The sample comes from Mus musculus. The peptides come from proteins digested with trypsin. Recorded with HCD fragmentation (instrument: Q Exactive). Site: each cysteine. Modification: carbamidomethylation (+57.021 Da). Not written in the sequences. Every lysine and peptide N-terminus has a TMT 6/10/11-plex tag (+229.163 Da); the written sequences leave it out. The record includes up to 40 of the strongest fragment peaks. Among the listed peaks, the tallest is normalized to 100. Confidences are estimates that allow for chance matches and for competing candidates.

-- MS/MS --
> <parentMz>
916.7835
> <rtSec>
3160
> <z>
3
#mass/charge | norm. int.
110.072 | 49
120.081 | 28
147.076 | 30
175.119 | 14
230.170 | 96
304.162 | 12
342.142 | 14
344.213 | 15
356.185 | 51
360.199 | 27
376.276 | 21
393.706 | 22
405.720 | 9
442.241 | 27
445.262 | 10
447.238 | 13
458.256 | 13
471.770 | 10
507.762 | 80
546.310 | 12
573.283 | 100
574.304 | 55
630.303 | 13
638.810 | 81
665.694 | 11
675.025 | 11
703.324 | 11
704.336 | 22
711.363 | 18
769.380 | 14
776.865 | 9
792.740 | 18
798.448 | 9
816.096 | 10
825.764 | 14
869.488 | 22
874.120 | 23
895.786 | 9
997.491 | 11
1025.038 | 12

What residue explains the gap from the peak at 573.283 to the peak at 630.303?
The two peaks differ by 57.020; this matches glycine (G), residue mass 57.021.

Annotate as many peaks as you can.
b3 (573.283) | cleaved tag (230.170) | b9++ (638.810) | b7++ (507.762) | y1 (147.076) | imm(F) (120.081) | internal DGRI (442.241) | b5++ (393.706) | b1 (344.213) | b5-NH3 (769.380) | b2 (458.256) | b4 (630.303) | b10++ (703.324) | b7-NH3 (997.491) | b11++ (776.865)

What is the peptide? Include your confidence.
NNDGRIDFDEFLKM[+15.9949]M[+15.9949]EGVQ
Reliability: 99%
Not ruled out: nothing close

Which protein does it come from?
Troponin C, skeletal muscle (Tnnc2, P20801), residues 142 to 160.

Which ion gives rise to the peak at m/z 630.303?
m/z 630.303 represents b4, namely the first 4 residues (NNDG), charge 1+.

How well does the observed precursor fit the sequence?
The mass error is -0.5 ppm, as the calculated m/z is 916.7840.